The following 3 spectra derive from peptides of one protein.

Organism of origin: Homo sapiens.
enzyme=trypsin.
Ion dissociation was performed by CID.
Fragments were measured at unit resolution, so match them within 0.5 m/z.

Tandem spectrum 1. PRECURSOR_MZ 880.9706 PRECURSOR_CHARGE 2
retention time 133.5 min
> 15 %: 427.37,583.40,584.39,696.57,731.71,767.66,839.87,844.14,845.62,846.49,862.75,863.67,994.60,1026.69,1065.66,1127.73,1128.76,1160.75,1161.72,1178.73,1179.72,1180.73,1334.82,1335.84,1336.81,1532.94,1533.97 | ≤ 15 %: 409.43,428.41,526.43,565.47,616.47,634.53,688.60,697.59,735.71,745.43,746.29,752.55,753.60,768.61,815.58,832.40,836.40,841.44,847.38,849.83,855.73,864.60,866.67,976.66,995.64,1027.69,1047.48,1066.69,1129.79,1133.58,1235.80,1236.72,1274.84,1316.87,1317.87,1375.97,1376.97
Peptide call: GQTVTFTC[Carbamidomethyl]VAIGVPTPI - 0.99
Fragment assignments: 409.43 -> y4-H2O | 427.37 -> y4 | 428.41 -> y4 iso1 | 526.43 -> y5 | 565.47 -> y6-H2O | 583.40 -> y6 | 584.39 -> y6 iso1 | 616.47 -> b6-H2O | 634.53 -> b6 | 696.57 -> y7 | 697.59 -> y7 iso1 | 767.66 -> y8 | 768.61 -> y8 iso1 | 866.67 -> y9 | 976.66 -> b9-H2O | 994.60 -> b9 | 995.64 -> b9 iso1 | 1026.69 -> y10 | 1027.69 -> y10 iso1 | 1047.48 -> b10-H2O | 1065.66 -> b10 | 1066.69 -> b10 iso1 | 1127.73 -> y11 | 1128.76 -> y11 iso1 | 1160.75 -> b11-H2O | 1178.73 -> b11 | 1179.72 -> b11 iso1 | 1235.80 -> b12 | 1236.72 -> b12 iso1 | 1274.84 -> y12 | 1316.87 -> b13-H2O | 1317.87 -> b13-NH3 | 1334.82 -> b13 | 1335.84 -> b13 iso1 | 1375.97 -> y13 | 1376.97 -> y13 iso1 | 1532.94 -> b15 | 1533.97 -> b15 iso1

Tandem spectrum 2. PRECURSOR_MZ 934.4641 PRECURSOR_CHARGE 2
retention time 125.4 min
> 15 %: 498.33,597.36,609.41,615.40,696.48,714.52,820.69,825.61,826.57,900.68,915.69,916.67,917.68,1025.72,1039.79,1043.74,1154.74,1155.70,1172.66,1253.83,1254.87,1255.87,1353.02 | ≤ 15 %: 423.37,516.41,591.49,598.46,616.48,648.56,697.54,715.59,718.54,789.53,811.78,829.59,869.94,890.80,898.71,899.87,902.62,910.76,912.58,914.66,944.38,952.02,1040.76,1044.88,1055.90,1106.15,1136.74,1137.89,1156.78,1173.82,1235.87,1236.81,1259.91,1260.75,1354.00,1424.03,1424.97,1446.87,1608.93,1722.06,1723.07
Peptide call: EVSEAVVDTLESE[Carbamidomethyl]YLK - 0.90
Fragment assignments: 423.37 -> y3 | 498.33 -> b5-H2O | 516.41 -> b5 | 591.49 -> y4-H2O | 597.36 -> b6-H2O | 598.46 -> b6-H2O iso1 | 609.41 -> y4 | 615.40 -> b6 | 616.48 -> b6 iso1 | 696.48 -> y5 | 697.54 -> y5 iso1 | 714.52 -> b7 | 715.59 -> b7 iso1 | 820.69 -> y14²⁺ | 825.61 -> y6 | 826.57 -> y6 iso1 | 829.59 -> b8 | 902.62 -> a9 | 912.58 -> b9-H2O | 1025.72 -> b10-H2O | 1039.79 -> y8 | 1040.76 -> y8 iso1 | 1043.74 -> b10 | 1044.88 -> b10 iso1 | 1136.74 -> y9-H2O | 1137.89 -> y9-H2O iso1 | 1154.74 -> y9 | 1155.70 -> y9 iso1 | 1172.66 -> b11 | 1173.82 -> b11 iso1 | 1253.83 -> y10 | 1254.87 -> y10 iso1 | 1259.91 -> b12 | 1260.75 -> b12 iso1 | 1424.03 -> y12 | 1424.97 -> y12 iso1 | 1608.93 -> b14 | 1722.06 -> b15 or y15-NH3

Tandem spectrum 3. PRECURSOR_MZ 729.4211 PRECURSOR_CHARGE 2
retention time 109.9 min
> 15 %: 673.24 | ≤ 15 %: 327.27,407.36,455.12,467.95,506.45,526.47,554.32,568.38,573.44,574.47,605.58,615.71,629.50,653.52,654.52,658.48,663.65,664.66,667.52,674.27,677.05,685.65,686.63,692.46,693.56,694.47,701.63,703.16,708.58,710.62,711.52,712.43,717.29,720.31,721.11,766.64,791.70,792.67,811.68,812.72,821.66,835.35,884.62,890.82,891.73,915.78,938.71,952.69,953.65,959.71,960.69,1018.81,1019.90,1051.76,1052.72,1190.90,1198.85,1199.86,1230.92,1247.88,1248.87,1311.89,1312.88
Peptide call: IPGD[Carbamidomethyl]QVVSVVFIK - 0.85
Fragment assignments: 407.36 -> y3 | 506.45 -> y4 | 605.58 -> y5 | 667.52 -> b6 | 673.24 -> y12²⁺ | 692.46 -> y6 | 693.56 -> y6 iso1 | 766.64 -> b7 | 791.70 -> y7 | 792.67 -> y7 iso1 | 890.82 -> y8 | 891.73 -> y8 iso1 | 952.69 -> b9 | 953.65 -> b9 iso1 | 1018.81 -> y9 | 1019.90 -> y9 iso1 | 1051.76 -> b10 | 1052.72 -> b10 iso1 | 1198.85 -> b11 | 1199.86 -> b11 iso1 | 1247.88 -> y11 | 1248.87 -> y11 iso1

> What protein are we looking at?
Basement membrane-specific heparan sulfate proteoglycan core protein (HSPG2, P98160).